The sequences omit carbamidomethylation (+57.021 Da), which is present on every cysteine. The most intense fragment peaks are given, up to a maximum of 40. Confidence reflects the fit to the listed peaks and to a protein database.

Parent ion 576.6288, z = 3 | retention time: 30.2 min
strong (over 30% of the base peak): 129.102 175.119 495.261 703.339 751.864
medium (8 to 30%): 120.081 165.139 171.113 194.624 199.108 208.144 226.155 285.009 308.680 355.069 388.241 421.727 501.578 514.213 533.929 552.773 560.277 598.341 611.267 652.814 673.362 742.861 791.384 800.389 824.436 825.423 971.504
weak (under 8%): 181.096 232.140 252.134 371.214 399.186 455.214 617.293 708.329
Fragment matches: 175.119 [y1 +R], 388.241 [y3 +GR], 194.624 [y3^2], 252.134 [y4^2 +D], 308.680 [y5^2 +L], 421.727 [y7^2 +PE], 495.261 [y8^2 +F], 552.773 [y9^2 +D], 617.293 [y10^2 +E], 652.814 [y11^2 +A], 703.339 [y12^2 +T], 751.864 [y13^2 +P], 501.578 [y13^3], 800.389 [y14^2 +P], 533.929 [y14^3], 226.155 [b2 +KP], 371.214 [y3-17], 598.341 [y5-18], 824.436 [y7-18], 825.423 [y7-17], 971.504 [y8-18], 742.861 [y13-18^2], 791.384 [y14-18^2], 208.144 [b2-18], 171.113 [internal PT-28], 181.096 [internal PT-18], 199.108 [internal PT], 399.186 [internal PTAE], 455.214 [internal PELD], 514.213 [internal PTAED], 611.267 [internal PPTAED], 120.081 [F immonium]
Suggested sequence: KPPTAEDFPELDGRR (confidence 0.99)
Modifications: none; Molecular formula: C75H118N22O25; Theoretical neutral mass: 1726.8638 Da; Intensity explained: 83%; Bond coverage: 12 of 14; Order not fixed by the main ion series: P9-E10, G13-R14

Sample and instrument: Enzymatic digestion was performed using trypsin. Acquisition instrument: Orbitrap Fusion.